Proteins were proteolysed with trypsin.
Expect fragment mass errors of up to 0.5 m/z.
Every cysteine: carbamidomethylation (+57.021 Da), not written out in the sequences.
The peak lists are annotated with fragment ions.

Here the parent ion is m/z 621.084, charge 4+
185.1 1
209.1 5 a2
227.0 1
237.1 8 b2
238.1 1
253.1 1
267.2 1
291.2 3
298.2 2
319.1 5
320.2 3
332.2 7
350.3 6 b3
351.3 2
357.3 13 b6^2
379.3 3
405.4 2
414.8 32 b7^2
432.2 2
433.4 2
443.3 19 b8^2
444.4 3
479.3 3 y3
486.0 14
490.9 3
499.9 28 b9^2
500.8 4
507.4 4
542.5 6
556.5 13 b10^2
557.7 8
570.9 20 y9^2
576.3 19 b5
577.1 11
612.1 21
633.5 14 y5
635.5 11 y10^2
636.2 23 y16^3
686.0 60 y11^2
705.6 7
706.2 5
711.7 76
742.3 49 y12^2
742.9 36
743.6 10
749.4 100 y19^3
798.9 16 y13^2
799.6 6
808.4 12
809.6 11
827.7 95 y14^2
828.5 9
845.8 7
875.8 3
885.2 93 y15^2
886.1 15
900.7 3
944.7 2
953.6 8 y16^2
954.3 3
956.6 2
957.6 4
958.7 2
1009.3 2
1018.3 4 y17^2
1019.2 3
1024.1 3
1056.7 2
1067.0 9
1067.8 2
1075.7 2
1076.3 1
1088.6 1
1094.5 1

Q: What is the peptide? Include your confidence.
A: HVIPEHDGLITEVLR[+10.0083]EPGFFR[+10.0083] (confidence 99%)

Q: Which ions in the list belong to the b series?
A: b2, b3, b5, b6, b7, b8, b9 and b10.

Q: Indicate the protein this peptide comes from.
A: Putative 5'(3')-deoxyribonucleotidase (SAV0725, P66840), residues 45 to 65.

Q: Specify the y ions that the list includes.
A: y3, y5, y9, y10, y11, y12, y13, y14, y15, y16, y17 and y19.

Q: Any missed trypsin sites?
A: None present.